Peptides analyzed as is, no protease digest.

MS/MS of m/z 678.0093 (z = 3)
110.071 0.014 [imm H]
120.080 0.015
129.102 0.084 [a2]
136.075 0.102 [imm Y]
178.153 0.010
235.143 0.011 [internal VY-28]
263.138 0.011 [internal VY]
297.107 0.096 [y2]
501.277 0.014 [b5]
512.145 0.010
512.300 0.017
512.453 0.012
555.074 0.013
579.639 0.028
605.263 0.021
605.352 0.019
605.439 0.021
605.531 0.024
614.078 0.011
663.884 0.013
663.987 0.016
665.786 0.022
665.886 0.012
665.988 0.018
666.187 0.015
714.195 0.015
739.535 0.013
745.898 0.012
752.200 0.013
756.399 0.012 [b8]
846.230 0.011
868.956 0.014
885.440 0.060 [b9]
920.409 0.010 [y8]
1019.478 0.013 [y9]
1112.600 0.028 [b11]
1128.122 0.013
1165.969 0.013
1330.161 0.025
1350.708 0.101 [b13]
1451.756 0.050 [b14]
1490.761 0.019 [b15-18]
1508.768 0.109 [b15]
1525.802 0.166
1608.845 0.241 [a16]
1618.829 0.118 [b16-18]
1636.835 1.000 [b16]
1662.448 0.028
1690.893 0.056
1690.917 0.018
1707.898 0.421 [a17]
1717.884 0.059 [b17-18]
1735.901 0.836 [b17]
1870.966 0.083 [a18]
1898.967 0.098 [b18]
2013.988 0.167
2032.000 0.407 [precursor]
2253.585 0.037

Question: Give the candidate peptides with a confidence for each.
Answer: GVRTSPTGEKVTHTGQVYD (near certain)

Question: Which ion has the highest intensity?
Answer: m/z 1636.835 is assigned as b16, that is, the first 16 residues (GVRTSPTGEKVTHTGQ), charge 1+.

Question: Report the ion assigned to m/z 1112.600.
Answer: m/z 1112.600 represents b11, namely the first 11 residues (GVRTSPTGEKV), charge 1+.